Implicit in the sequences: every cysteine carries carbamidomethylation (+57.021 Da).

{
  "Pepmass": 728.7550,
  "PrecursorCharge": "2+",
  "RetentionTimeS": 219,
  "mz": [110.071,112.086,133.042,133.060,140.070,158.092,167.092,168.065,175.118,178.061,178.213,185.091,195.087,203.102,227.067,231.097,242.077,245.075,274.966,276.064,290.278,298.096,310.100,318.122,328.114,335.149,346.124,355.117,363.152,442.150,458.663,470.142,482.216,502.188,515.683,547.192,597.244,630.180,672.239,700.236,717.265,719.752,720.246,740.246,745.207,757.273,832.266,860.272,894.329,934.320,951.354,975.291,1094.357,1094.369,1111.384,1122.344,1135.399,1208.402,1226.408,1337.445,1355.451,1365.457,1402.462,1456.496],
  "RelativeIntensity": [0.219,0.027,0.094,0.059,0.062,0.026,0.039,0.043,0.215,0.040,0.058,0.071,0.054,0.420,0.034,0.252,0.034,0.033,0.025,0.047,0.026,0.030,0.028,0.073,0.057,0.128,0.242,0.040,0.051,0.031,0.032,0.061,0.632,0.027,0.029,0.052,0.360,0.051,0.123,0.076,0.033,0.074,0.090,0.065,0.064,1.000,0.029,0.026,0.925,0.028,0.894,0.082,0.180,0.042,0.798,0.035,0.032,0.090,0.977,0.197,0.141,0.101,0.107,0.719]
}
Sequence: TEDCGHCDFCR, 99%
Modified residues: only the fixed ones
Chemical formula: C55H81N19O22S3
Calculated monoisotopic mass: 1455.4966 Da
Precursor mass error: -0.8 ppm
Share of listed intensity explained: 89%
Backbone bonds with an ion: 10 of 10
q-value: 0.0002
Neutral mass: 1455.495 Da
Fragment annotation:
175.118: y1
335.149: y2
482.216: y3
597.244: y4
757.273: y5
894.329: y6
951.354: y7
1111.384: y8
1226.408: y9
1355.451: y10
231.097: b2
346.124: b3
700.236: b6
975.291: b8
158.092: y1-NH3
318.122: y2-NH3
740.246: y5-NH3
934.320: y7-NH3
1094.357: y8-NH3
547.192: y8-H2O²⁺
1208.402: y9-H2O
1337.445: y10-H2O
328.114: b3-H2O
203.102: a2
672.239: a6
719.752: prec-H2O²⁺
720.246: prec-NH3²⁺
1456.496: prec
167.092: int(GH-CO)
195.087: int(GH)
227.067: int(ED-H2O)
245.075: int(ED)
276.064: int(DC)
298.096: int(HC)
355.117: int(CGH)
470.142: int(DCGH)
110.071: immonium H
112.086: immonium R-NH3
133.042: immonium C(cam)

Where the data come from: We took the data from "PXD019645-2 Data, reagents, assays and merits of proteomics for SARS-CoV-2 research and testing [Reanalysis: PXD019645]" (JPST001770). Digestion of the proteins employed trypsin. Mass spectrometer used: Orbitrap Fusion Lumos.